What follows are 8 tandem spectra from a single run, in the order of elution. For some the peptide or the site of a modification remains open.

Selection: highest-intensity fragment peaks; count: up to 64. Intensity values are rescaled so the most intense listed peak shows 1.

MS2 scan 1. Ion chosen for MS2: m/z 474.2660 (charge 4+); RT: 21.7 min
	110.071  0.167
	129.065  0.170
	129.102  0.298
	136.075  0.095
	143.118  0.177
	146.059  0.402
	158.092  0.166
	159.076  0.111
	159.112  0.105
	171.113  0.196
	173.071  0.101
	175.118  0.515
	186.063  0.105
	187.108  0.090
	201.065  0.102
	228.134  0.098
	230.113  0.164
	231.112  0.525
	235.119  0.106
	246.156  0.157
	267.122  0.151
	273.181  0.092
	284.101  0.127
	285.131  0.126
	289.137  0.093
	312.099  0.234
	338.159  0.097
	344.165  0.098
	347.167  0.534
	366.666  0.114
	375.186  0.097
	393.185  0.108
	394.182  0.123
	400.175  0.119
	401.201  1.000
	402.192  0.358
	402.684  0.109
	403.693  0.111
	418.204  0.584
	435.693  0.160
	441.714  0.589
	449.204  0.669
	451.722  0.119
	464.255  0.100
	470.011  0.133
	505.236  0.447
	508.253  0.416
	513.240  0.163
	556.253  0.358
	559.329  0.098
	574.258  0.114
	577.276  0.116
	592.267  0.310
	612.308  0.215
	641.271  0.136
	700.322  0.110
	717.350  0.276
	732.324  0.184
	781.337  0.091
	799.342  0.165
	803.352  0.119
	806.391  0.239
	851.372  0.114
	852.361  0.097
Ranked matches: {"KKPHVNIGTIGHVDH[Carbamidomethyl]GK": "35%", "anything else": "65%"}
Precursor neutral mass: 1893.035 Da
Peak assignments:
	110.071  0.167 "H immonium"
	129.065  0.170 "n/a"
	129.102  0.298 "b2²⁺"
	136.075  0.095 "n/a"
	143.118  0.177 "n/a"
	146.059  0.402 "n/a"
	158.092  0.166 "n/a"
	159.076  0.111 "n/a"
	159.112  0.105 "n/a"
	171.113  0.196 "n/a"
	173.071  0.101 "n/a"
	175.118  0.515 "n/a"
	186.063  0.105 "n/a"
	187.108  0.090 "y2-NH3"
	201.065  0.102 "n/a"
	228.134  0.098 "n/a"
	230.113  0.164 "n/a"
	231.112  0.525 "n/a"
	235.119  0.106 "n/a"
	246.156  0.157 "b4²⁺"
	267.122  0.151 "n/a"
	273.181  0.092 "n/a"
	284.101  0.127 "n/a"
	285.131  0.126 "n/a"
	289.137  0.093 "n/a"
	312.099  0.234 "n/a"
	338.159  0.097 "n/a"
	344.165  0.098 "n/a"
	347.167  0.534 "n/a"
	366.666  0.114 "n/a"
	375.186  0.097 "y6²⁺"
	393.185  0.108 "n/a"
	394.182  0.123 "n/a"
	400.175  0.119 "n/a"
	401.201  1.000 "n/a"
	402.192  0.358 "n/a"
	402.684  0.109 "n/a"
	403.693  0.111 "y7²⁺"
	418.204  0.584 "n/a"
	435.693  0.160 "n/a"
	441.714  0.589 "n/a"
	449.204  0.669 "n/a"
	451.722  0.119 "y8-NH3²⁺"
	464.255  0.100 "n/a"
	470.011  0.133 "p-NH3⁴⁺"
	505.236  0.447 "n/a"
	508.253  0.416 "n/a"
	513.240  0.163 "y4"
	556.253  0.358 "n/a"
	559.329  0.098 "n/a"
	574.258  0.114 "n/a"
	577.276  0.116 "n/a"
	592.267  0.310 "n/a"
	612.308  0.215 "y5"
	641.271  0.136 "n/a"
	700.322  0.110 "n/a"
	717.350  0.276 "n/a"
	732.324  0.184 "n/a"
	781.337  0.091 "n/a"
	799.342  0.165 "n/a"
	803.352  0.119 "n/a"
	806.391  0.239 "y7"
	851.372  0.114 "n/a"
	852.361  0.097 "n/a"

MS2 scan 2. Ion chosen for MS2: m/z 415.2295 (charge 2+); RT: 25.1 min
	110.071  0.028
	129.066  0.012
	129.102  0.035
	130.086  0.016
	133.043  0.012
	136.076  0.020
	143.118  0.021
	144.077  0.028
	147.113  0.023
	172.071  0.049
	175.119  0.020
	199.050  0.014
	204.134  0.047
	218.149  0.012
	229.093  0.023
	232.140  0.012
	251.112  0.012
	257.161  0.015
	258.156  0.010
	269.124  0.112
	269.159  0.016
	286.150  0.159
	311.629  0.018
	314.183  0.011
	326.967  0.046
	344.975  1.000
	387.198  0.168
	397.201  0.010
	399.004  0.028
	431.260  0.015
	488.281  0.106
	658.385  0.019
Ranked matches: {"[Carbamidomethyl]-GGGIGGGIGK": "70%", "anything else": "30%"}
Precursor neutral mass: 828.444 Da
Peak assignments:
	110.071  0.028 "n/a"
	129.066  0.012 "n/a"
	129.102  0.035 "y1-H2O"
	130.086  0.016 "y1-NH3"
	133.043  0.012 "n/a"
	136.076  0.020 "n/a"
	143.118  0.021 "n/a"
	144.077  0.028 "a2"
	147.113  0.023 "y1"
	172.071  0.049 "b2"
	175.119  0.020 "n/a"
	199.050  0.014 "n/a"
	204.134  0.047 "y2"
	218.149  0.012 "n/a"
	229.093  0.023 "b3"
	232.140  0.012 "n/a"
	251.112  0.012 "n/a"
	257.161  0.015 "n/a"
	258.156  0.010 "n/a"
	269.124  0.112 "n/a"
	269.159  0.016 "n/a"
	286.150  0.159 "n/a"
	311.629  0.018 "n/a"
	314.183  0.011 "n/a"
	326.967  0.046 "n/a"
	344.975  1.000 "n/a"
	387.198  0.168 "n/a"
	397.201  0.010 "n/a"
	399.004  0.028 "n/a"
	431.260  0.015 "y5"
	488.281  0.106 "y6"
	658.385  0.019 "y8"

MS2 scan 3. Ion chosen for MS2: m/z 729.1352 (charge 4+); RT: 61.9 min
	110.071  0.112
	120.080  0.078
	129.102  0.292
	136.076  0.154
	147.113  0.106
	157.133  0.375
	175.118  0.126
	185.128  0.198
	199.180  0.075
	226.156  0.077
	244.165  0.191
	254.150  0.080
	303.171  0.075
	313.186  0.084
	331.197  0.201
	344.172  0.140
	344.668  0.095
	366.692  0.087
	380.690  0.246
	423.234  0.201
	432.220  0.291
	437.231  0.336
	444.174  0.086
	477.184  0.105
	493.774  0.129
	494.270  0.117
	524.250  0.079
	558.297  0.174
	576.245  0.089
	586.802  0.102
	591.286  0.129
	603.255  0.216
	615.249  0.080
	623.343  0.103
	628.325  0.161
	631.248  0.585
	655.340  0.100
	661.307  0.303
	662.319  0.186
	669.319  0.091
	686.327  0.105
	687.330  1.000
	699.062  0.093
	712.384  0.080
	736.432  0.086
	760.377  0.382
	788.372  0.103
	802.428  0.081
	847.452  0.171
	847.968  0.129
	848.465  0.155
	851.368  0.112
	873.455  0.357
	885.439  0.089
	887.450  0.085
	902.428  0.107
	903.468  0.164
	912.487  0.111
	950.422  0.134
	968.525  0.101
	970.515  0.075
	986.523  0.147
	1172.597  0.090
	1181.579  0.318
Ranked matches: unidentified
Precursor neutral mass: 2912.512 Da

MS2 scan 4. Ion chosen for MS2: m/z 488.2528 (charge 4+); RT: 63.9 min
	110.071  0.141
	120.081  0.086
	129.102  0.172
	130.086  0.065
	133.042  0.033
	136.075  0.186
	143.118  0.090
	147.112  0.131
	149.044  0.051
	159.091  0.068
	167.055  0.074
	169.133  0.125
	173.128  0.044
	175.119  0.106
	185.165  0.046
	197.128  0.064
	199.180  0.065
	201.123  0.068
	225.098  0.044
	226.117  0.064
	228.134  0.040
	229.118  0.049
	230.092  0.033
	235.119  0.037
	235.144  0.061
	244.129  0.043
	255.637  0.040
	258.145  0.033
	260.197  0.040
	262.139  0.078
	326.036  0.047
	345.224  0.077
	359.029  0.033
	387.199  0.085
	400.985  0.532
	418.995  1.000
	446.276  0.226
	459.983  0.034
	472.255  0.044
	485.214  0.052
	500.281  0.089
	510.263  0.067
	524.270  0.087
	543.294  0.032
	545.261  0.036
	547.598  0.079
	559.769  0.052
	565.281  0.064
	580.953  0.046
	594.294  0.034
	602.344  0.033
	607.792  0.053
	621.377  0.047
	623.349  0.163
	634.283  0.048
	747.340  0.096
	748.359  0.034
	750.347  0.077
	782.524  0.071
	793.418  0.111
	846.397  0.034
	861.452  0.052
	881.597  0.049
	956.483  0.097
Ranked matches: {"[Carbamidomethyl]-IPVLGHADGIC[Carbamidomethyl]HVYVDK": "30%", "anything else": "70%"}
Precursor neutral mass: 1948.982 Da
Peak assignments:
	110.071  0.141 "H immonium"
	120.081  0.086 "n/a"
	129.102  0.172 "y1-H2O"
	130.086  0.065 "y1-NH3"
	133.042  0.033 "C(cam) immonium"
	136.075  0.186 "Y immonium"
	143.118  0.090 "a1"
	147.112  0.131 "y1"
	149.044  0.051 "n/a"
	159.091  0.068 "n/a"
	167.055  0.074 "n/a"
	169.133  0.125 "n/a"
	173.128  0.044 "n/a"
	175.119  0.106 "n/a"
	185.165  0.046 "n/a"
	197.128  0.064 "n/a"
	199.180  0.065 "n/a"
	201.123  0.068 "n/a"
	225.098  0.044 "n/a"
	226.117  0.064 "n/a"
	228.134  0.040 "n/a"
	229.118  0.049 "n/a"
	230.092  0.033 "n/a"
	235.119  0.037 "n/a"
	235.144  0.061 "n/a"
	244.129  0.043 "y2-H2O"
	255.637  0.040 "n/a"
	258.145  0.033 "n/a"
	260.197  0.040 "n/a"
	262.139  0.078 "y2"
	326.036  0.047 "n/a"
	345.224  0.077 "n/a"
	359.029  0.033 "n/a"
	387.199  0.085 "n/a"
	400.985  0.532 "n/a"
	418.995  1.000 "n/a"
	446.276  0.226 "n/a"
	459.983  0.034 "n/a"
	472.255  0.044 "n/a"
	485.214  0.052 "n/a"
	500.281  0.089 "n/a"
	510.263  0.067 "n/a"
	524.270  0.087 "y4"
	543.294  0.032 "n/a"
	545.261  0.036 "n/a"
	547.598  0.079 "n/a"
	559.769  0.052 "n/a"
	565.281  0.064 "n/a"
	580.953  0.046 "n/a"
	594.294  0.034 "n/a"
	602.344  0.033 "n/a"
	607.792  0.053 "n/a"
	621.377  0.047 "n/a"
	623.349  0.163 "y5"
	634.283  0.048 "n/a"
	747.340  0.096 "n/a"
	748.359  0.034 "n/a"
	750.347  0.077 "n/a"
	782.524  0.071 "n/a"
	793.418  0.111 "n/a"
	846.397  0.034 "n/a"
	861.452  0.052 "n/a"
	881.597  0.049 "n/a"
	956.483  0.097 "n/a"

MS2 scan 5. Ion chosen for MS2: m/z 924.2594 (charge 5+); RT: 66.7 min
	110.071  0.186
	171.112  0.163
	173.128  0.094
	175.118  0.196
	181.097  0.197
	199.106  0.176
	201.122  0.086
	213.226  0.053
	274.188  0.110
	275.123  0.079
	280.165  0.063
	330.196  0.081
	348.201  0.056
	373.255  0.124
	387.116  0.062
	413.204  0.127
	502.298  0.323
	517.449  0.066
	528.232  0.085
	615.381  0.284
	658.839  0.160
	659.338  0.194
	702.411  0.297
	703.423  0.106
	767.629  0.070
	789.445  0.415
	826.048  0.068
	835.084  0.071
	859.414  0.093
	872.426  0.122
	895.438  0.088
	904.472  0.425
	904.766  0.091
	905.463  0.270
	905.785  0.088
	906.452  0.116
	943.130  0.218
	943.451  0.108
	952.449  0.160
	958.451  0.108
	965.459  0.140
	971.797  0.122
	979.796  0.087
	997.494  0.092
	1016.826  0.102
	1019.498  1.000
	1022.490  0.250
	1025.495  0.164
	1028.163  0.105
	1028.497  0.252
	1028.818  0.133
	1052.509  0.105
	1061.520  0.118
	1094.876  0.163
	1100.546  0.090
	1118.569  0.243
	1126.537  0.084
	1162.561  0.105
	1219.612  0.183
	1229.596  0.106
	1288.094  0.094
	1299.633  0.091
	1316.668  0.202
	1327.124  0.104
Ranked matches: {"LPHHQQQQQQQQQQHSLTSHFHLSSTVTPTVDDSSIEVVR at M+1": "30%", "LPHHQQQQQ[Deamidated]QQQQQHSLTSHFHLSSTVTPTVDDSSIEVVR": "25%", "anything else": "45%"}
Precursor neutral mass: 4616.261 Da (M+1 peak)
Peak assignments for the first candidate:
	110.071  0.186 "H immonium"
	171.112  0.163 "int(TP-CO)"
	173.128  0.094 "int(SL-CO)"
	175.118  0.196 "y1"
	181.097  0.197 "int(TP-H2O)"
	199.106  0.176 "int(TP)"
	201.122  0.086 "int(SL)"
	213.226  0.053 "n/a"
	274.188  0.110 "y2"
	275.123  0.079 "int(HH)"
	280.165  0.063 "n/a"
	330.196  0.081 "b3-H2O"
	348.201  0.056 "b3"
	373.255  0.124 "y3"
	387.116  0.062 "n/a"
	413.204  0.127 "int(PTVD)"
	502.298  0.323 "y4"
	517.449  0.066 "n/a"
	528.232  0.085 "int(PTVDD)"
	615.381  0.284 "y5"
	658.839  0.160 "y12²⁺"
	659.338  0.194 "y12²⁺+i"
	702.411  0.297 "y6"
	703.423  0.106 "n/a"
	767.629  0.070 "n/a"
	789.445  0.415 "y7"
	826.048  0.068 "n/a"
	835.084  0.071 "n/a"
	859.414  0.093 "n/a"
	872.426  0.122 "n/a"
	895.438  0.088 "n/a"
	904.472  0.425 "y8"
	904.766  0.091 "b22³⁺"
	905.463  0.270 "y25³⁺"
	905.785  0.088 "n/a"
	906.452  0.116 "n/a"
	943.130  0.218 "n/a"
	943.451  0.108 "b15-NH3²⁺"
	952.449  0.160 "n/a"
	958.451  0.108 "n/a"
	965.459  0.140 "n/a"
	971.797  0.122 "n/a"
	979.796  0.087 "n/a"
	997.494  0.092 "b8"
	1016.826  0.102 "n/a"
	1019.498  1.000 "y9"
	1022.490  0.250 "n/a"
	1025.495  0.164 "n/a"
	1028.163  0.105 "n/a"
	1028.497  0.252 "n/a"
	1028.818  0.133 "n/a"
	1052.509  0.105 "n/a"
	1061.520  0.118 "n/a"
	1094.876  0.163 "n/a"
	1100.546  0.090 "y10-H2O"
	1118.569  0.243 "y10"
	1126.537  0.084 "n/a"
	1162.561  0.105 "n/a"
	1219.612  0.183 "y11"
	1229.596  0.106 "n/a"
	1288.094  0.094 "n/a"
	1299.633  0.091 "y12-NH3"
	1316.668  0.202 "y12"
	1327.124  0.104 "n/a"

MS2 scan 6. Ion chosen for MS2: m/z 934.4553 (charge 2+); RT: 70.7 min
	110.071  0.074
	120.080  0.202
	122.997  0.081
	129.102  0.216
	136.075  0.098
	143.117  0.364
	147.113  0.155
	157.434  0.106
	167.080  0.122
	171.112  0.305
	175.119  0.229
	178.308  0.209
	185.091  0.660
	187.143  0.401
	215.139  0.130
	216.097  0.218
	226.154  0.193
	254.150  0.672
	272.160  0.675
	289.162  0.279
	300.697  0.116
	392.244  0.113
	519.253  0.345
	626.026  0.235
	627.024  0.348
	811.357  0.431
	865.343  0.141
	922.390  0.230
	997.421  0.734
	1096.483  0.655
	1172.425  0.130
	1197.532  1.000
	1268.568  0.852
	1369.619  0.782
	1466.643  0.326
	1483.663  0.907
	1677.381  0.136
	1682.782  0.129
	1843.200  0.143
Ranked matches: {"GITINTATVE[Carbamidomethyl]YETENR": "75%", "anything else": "25%"}
Precursor neutral mass: 1866.896 Da
Peak assignments:
	110.071  0.074 "n/a"
	120.080  0.202 "n/a"
	122.997  0.081 "n/a"
	129.102  0.216 "n/a"
	136.075  0.098 "Y immonium"
	143.117  0.364 "a2"
	147.113  0.155 "n/a"
	157.434  0.106 "n/a"
	167.080  0.122 "n/a"
	171.112  0.305 "b2"
	175.119  0.229 "y1"
	178.308  0.209 "n/a"
	185.091  0.660 "n/a"
	187.143  0.401 "int(IT-CO)"
	215.139  0.130 "int(IT)"
	216.097  0.218 "int(NT)"
	226.154  0.193 "n/a"
	254.150  0.672 "b3-H2O"
	272.160  0.675 "b3"
	289.162  0.279 "y2"
	300.697  0.116 "n/a"
	392.244  0.113 "n/a"
	519.253  0.345 "y4"
	626.026  0.235 "n/a"
	627.024  0.348 "n/a"
	811.357  0.431 "y6"
	865.343  0.141 "n/a"
	922.390  0.230 "n/a"
	997.421  0.734 "y7"
	1096.483  0.655 "y8"
	1172.425  0.130 "n/a"
	1197.532  1.000 "y9"
	1268.568  0.852 "y10"
	1369.619  0.782 "y11"
	1466.643  0.326 "y12-NH3"
	1483.663  0.907 "y12"
	1677.381  0.136 "n/a"
	1682.782  0.129 "n/a"
	1843.200  0.143 "n/a"

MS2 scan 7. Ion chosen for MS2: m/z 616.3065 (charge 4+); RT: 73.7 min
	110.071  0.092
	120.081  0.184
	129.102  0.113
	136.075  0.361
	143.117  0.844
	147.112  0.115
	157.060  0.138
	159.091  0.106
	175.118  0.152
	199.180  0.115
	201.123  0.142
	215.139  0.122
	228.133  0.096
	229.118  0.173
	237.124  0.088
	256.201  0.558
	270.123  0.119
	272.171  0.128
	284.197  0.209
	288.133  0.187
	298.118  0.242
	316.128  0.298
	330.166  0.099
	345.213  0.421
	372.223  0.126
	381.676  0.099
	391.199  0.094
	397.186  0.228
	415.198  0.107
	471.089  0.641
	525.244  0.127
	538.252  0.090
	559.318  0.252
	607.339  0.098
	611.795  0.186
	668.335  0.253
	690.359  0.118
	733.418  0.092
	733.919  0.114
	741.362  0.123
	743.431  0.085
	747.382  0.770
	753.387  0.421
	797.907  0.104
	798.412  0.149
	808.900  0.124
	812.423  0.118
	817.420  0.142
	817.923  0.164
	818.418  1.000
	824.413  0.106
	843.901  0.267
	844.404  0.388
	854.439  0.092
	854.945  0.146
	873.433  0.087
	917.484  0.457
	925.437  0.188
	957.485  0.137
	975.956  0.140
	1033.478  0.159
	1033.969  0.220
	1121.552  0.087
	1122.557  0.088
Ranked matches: {"[Carbamidomethyl]-IIIDTYGGWGAHGGGAFSGKDPTK": "30%", "anything else": "70%"}
Precursor neutral mass: 2461.197 Da
Peak assignments:
	110.071  0.092 "H immonium"
	120.081  0.184 "F immonium"
	129.102  0.113 "y1-H2O"
	136.075  0.361 "Y immonium"
	143.117  0.844 "a1"
	147.112  0.115 "y1"
	157.060  0.138 "n/a"
	159.091  0.106 "W immonium"
	175.118  0.152 "n/a"
	199.180  0.115 "n/a"
	201.123  0.142 "n/a"
	215.139  0.122 "n/a"
	228.133  0.096 "n/a"
	229.118  0.173 "n/a"
	237.124  0.088 "n/a"
	256.201  0.558 "a2"
	270.123  0.119 "n/a"
	272.171  0.128 "n/a"
	284.197  0.209 "b2"
	288.133  0.187 "n/a"
	298.118  0.242 "n/a"
	316.128  0.298 "n/a"
	330.166  0.099 "int(IDT)"
	345.213  0.421 "y3"
	372.223  0.126 "n/a"
	381.676  0.099 "n/a"
	391.199  0.094 "n/a"
	397.186  0.228 "n/a"
	415.198  0.107 "n/a"
	471.089  0.641 "n/a"
	525.244  0.127 "n/a"
	538.252  0.090 "n/a"
	559.318  0.252 "n/a"
	607.339  0.098 "n/a"
	611.795  0.186 "p-H2O⁴⁺"
	668.335  0.253 "b20³⁺"
	690.359  0.118 "n/a"
	733.418  0.092 "n/a"
	733.919  0.114 "n/a"
	741.362  0.123 "n/a"
	743.431  0.085 "n/a"
	747.382  0.770 "n/a"
	753.387  0.421 "n/a"
	797.907  0.104 "n/a"
	798.412  0.149 "n/a"
	808.900  0.124 "n/a"
	812.423  0.118 "n/a"
	817.420  0.142 "n/a"
	817.923  0.164 "n/a"
	818.418  1.000 "n/a"
	824.413  0.106 "n/a"
	843.901  0.267 "y18²⁺"
	844.404  0.388 "y18²⁺+i"
	854.439  0.092 "n/a"
	854.945  0.146 "n/a"
	873.433  0.087 "n/a"
	917.484  0.457 "n/a"
	925.437  0.188 "y19²⁺"
	957.485  0.137 "n/a"
	975.956  0.140 "y20²⁺"
	1033.478  0.159 "y21²⁺"
	1033.969  0.220 "n/a"
	1121.552  0.087 "y12"
	1122.557  0.088 "y12+i"

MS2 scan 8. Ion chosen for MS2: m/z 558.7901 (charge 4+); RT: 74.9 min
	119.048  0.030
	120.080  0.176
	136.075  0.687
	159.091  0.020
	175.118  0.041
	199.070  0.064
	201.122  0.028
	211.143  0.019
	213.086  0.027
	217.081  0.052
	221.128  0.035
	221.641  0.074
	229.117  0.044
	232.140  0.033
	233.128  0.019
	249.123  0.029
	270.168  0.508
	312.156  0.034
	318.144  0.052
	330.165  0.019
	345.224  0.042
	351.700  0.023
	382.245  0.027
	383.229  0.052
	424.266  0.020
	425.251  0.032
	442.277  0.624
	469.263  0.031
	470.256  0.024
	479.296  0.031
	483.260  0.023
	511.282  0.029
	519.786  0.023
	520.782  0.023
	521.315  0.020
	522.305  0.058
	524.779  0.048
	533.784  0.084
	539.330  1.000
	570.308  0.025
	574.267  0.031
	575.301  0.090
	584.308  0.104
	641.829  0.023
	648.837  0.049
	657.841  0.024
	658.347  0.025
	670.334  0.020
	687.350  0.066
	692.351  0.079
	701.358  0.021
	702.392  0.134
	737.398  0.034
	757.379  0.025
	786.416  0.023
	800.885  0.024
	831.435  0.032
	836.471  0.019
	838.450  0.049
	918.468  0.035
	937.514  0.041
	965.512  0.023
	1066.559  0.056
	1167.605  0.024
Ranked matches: {"MTPTKPMVVETVSEYPPLGR": "40%", "anything else": "60%"}
Precursor neutral mass: 2231.131 Da
Peak assignments:
	119.048  0.030 "n/a"
	120.080  0.176 "n/a"
	136.075  0.687 "Y immonium"
	159.091  0.020 "n/a"
	175.118  0.041 "y1"
	199.070  0.064 "int(SE-H2O)"
	201.122  0.028 "int(TV)"
	211.143  0.019 "int(PL)"
	213.086  0.027 "n/a"
	217.081  0.052 "int(SE)"
	221.128  0.035 "n/a"
	221.641  0.074 "y4²⁺"
	229.117  0.044 "int(VE)"
	232.140  0.033 "y2"
	233.128  0.019 "n/a"
	249.123  0.029 "n/a"
	270.168  0.508 "y5²⁺"
	312.156  0.034 "int(VET-H2O)"
	318.144  0.052 "n/a"
	330.165  0.019 "int(VET)"
	345.224  0.042 "y3"
	351.700  0.023 "y6²⁺"
	382.245  0.027 "n/a"
	383.229  0.052 "n/a"
	424.266  0.020 "y4-H2O"
	425.251  0.032 "y4-NH3"
	442.277  0.624 "y4"
	469.263  0.031 "n/a"
	470.256  0.024 "n/a"
	479.296  0.031 "n/a"
	483.260  0.023 "n/a"
	511.282  0.029 "n/a"
	519.786  0.023 "n/a"
	520.782  0.023 "n/a"
	521.315  0.020 "n/a"
	522.305  0.058 "y5-NH3"
	524.779  0.048 "n/a"
	533.784  0.084 "n/a"
	539.330  1.000 "y5"
	570.308  0.025 "n/a"
	574.267  0.031 "n/a"
	575.301  0.090 "n/a"
	584.308  0.104 "n/a"
	641.829  0.023 "n/a"
	648.837  0.049 "b12-H2O²⁺"
	657.841  0.024 "b12²⁺"
	658.347  0.025 "b12²⁺+i"
	670.334  0.020 "n/a"
	687.350  0.066 "n/a"
	692.351  0.079 "b13-H2O²⁺"
	701.358  0.021 "b13²⁺"
	702.392  0.134 "y6"
	737.398  0.034 "n/a"
	757.379  0.025 "n/a"
	786.416  0.023 "n/a"
	800.885  0.024 "n/a"
	831.435  0.032 "y7"
	836.471  0.019 "n/a"
	838.450  0.049 "n/a"
	918.468  0.035 "y8"
	937.514  0.041 "n/a"
	965.512  0.023 "n/a"
	1066.559  0.056 "n/a"
	1167.605  0.024 "n/a"

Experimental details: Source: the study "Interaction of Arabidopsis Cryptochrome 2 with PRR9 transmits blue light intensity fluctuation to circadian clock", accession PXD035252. This one is from Arabidopsis thaliana. Proteins were proteolysed with trypsin. Fragmentation: HCD; instrument: Orbitrap Fusion Lumos.